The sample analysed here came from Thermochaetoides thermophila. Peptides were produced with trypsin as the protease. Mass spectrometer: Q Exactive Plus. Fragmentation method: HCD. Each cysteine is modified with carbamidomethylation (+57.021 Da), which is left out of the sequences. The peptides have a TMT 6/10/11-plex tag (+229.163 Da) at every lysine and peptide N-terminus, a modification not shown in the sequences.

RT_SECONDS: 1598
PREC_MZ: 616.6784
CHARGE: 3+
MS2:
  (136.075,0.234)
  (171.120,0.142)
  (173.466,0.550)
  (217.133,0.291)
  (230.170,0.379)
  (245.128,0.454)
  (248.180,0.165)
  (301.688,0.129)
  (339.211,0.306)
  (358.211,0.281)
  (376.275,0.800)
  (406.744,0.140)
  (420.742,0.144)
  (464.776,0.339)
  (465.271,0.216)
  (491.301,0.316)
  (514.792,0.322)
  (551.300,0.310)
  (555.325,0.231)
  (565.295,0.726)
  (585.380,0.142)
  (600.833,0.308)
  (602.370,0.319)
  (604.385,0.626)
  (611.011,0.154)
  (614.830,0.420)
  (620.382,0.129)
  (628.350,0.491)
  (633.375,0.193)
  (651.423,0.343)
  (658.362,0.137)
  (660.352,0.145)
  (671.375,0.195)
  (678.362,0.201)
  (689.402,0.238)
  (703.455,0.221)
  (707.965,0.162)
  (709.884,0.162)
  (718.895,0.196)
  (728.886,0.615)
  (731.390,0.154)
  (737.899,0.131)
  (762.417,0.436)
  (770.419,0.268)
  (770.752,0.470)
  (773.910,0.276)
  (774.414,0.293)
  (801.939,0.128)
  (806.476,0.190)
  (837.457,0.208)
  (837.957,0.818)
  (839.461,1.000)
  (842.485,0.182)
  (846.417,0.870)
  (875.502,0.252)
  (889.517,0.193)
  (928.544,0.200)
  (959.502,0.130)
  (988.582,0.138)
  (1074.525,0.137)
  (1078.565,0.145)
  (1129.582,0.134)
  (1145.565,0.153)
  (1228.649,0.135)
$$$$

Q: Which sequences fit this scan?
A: {"FPEGADIN(deam)AVLDK": "99%"}

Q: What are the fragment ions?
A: y1 at 376.275, y2 at 491.301, y3 at 604.385, y4 at 703.455, y6 at 889.517, b4 at 660.352, b5 at 731.390, b6 at 846.417, b7 at 959.502, b8 at 1074.525, b9 at 1145.565, y10-NH3 at 1228.649, y10-NH3++ at 614.830, whole tag at 230.170

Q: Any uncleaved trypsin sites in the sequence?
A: Missed sites: 0.